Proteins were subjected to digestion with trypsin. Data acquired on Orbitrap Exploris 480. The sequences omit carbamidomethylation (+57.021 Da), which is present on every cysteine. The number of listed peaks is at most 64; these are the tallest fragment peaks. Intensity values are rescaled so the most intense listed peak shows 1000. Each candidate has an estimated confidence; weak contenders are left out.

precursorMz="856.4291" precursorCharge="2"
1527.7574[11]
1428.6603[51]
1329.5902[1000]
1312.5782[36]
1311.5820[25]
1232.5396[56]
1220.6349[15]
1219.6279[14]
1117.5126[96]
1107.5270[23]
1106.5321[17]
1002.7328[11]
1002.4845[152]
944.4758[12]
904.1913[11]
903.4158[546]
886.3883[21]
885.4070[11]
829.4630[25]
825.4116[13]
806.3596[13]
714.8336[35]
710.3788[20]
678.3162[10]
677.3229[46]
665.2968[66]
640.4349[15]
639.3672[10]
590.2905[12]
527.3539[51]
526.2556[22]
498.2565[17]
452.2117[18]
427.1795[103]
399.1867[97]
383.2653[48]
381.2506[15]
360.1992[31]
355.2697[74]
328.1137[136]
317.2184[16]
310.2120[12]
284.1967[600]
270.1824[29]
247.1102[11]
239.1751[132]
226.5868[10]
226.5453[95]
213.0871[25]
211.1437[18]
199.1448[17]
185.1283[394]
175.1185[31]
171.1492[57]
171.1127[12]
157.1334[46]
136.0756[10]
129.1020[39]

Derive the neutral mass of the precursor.
M = (m/z − 1.00728) × 2 = 1710.844 Da.

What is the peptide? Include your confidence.
LAVVPDDVPESTEANR [near certain, 99%]

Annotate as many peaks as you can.
1329.5902,y12
284.1967,b3
903.4158,y8
185.1283,b2
1002.4845,y9
328.1137,PDD internal
427.1795,VPDD internal
1117.5126,y10
355.2697,a4
665.2968,y12^2+
171.1492,VV-CO internal
1232.5396,y11
1428.6603,y13
383.2653,b4
157.1334,a2
677.3229,y6
1312.5782,y12-H2O M+1
714.8336,y13^2+
360.1992,y3
175.1185,y1
270.1824,AVV internal
1311.5820,y12-H2O
213.0871,PD internal
886.3883,y8-NH3
710.3788,b7
452.2117,y8^2+
199.1448,VV internal
806.3596,y7
590.2905,y5
171.1127,AV internal
885.4070,y8-H2O

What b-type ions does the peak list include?
b2, b3, b4 and b7.

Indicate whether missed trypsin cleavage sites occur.
No.

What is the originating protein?
Uridine kinase (Ferpe_0373, H9UAH0), residues 508 to 523.